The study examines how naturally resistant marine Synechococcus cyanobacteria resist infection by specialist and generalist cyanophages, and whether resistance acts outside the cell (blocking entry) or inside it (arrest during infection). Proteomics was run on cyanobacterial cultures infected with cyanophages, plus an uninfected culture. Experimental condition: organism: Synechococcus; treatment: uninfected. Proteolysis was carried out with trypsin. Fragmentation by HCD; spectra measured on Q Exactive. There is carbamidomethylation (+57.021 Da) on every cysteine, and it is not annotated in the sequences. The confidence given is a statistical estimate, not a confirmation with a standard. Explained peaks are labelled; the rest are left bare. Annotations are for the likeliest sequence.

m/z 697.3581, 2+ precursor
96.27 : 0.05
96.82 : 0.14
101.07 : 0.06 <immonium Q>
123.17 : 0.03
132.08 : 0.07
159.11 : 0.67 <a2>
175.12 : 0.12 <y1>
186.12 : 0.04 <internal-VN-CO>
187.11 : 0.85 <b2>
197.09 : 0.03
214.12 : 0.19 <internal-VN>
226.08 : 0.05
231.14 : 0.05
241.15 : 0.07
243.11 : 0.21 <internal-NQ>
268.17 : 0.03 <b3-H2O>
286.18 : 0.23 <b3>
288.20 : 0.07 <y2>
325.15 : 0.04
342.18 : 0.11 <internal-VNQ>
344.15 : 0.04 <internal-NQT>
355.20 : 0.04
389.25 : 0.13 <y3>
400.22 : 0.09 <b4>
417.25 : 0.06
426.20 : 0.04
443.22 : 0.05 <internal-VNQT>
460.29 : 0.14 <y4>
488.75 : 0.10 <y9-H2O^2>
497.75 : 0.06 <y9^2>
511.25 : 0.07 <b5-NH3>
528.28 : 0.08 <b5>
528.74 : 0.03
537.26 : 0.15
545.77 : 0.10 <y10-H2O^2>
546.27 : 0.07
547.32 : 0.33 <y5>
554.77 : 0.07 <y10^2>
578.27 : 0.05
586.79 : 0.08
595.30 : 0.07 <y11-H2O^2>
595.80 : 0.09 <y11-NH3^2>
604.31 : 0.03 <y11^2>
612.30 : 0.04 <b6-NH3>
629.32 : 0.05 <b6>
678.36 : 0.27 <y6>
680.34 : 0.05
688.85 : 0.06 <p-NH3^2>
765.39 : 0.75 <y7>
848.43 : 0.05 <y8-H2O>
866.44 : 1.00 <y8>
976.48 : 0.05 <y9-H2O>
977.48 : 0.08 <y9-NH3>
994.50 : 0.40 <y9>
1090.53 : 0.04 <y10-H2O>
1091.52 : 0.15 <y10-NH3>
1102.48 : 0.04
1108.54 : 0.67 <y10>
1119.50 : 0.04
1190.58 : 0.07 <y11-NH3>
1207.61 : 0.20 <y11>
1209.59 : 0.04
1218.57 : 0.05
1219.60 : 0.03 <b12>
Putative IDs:
- SVVNQTSMSATIR | high, 99%
Mods: none
Monoisotopic mass: 1392.7031 Da
Error: -1.1 ppm
Share of listed intensity explained: 86%
Bonds covered: 11 of 12
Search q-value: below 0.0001
Order not shown by the fragments: S1-V2